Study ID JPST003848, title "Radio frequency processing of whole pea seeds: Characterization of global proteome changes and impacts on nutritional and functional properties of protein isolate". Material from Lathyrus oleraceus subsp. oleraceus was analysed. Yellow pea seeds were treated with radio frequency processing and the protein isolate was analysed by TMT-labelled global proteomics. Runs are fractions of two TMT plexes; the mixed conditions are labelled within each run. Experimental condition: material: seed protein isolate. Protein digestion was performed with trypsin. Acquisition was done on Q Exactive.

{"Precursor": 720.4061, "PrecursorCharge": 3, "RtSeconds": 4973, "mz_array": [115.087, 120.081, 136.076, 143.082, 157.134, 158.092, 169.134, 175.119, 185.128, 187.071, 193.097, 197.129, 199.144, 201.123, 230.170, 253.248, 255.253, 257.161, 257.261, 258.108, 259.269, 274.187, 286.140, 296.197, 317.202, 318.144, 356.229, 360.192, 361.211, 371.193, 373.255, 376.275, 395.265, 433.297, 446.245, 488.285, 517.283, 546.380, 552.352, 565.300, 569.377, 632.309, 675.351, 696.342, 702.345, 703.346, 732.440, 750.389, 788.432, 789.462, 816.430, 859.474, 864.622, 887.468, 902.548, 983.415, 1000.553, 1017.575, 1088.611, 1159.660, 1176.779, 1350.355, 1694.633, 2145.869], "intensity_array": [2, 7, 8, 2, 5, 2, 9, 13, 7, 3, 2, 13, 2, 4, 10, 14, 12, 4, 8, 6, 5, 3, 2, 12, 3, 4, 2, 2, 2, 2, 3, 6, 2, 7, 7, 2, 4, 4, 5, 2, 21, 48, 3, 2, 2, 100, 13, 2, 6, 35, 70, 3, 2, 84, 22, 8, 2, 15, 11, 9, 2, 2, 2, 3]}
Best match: [TMT6plex]-SEADALAIAADIGYPVVVR
Match probability: 0.99
Alternative assignments: none
Modified residues: a TMT 6/10/11-plex tag on the N-terminus
Chemical formula: C94[13C]4H160N23[15N]O30
Matched intensity: 84%
Source protein: Carbamoyl phosphate synthase arginine-specific large chain, chloroplastic (KIW84_057661, A0A9D5AP59)
Residues: 786-804
Precursor neutral mass: 2158.196 Da
Peak assignments:
* 703.346 = b5
* 887.468 = b7
* 816.430 = b6
* 632.309 = b4
* 789.462 = y7
* 902.548 = y8
* 569.377 = y5
* 1017.575 = y9
* 197.129 = int. PV
* 175.119 = y1
* 732.440 = y6
* 296.197 = int. PVV
* 1088.611 = y10
* 230.170 = tag ion
* 169.134 = int. PV-CO
* 136.076 = imm. Y
* 446.245 = b2
* 185.128 = int. AL
* 258.108 = int. ADA
* 788.432 = a6
* 157.134 = int. AL-CO
* 552.352 = y5-NH3
* 318.144 = int. GYP
* 517.283 = b3
* 257.161 = y2-NH3
* 274.187 = y2
* 675.351 = a5
* 859.474 = a7
* 317.202 = b1
* 373.255 = y3
* 187.071 = int. AD
* 395.265 = int. PVVV
* 158.092 = y1-NH3
* 1000.553 = b8
* 115.087 = int. AA-CO
* 143.082 = int. AA
* 356.229 = y3-NH3
* 286.140 = int. DIG
* 371.193 = int. ADAL
* 360.192 = int. YPV
* 199.144 = int. VV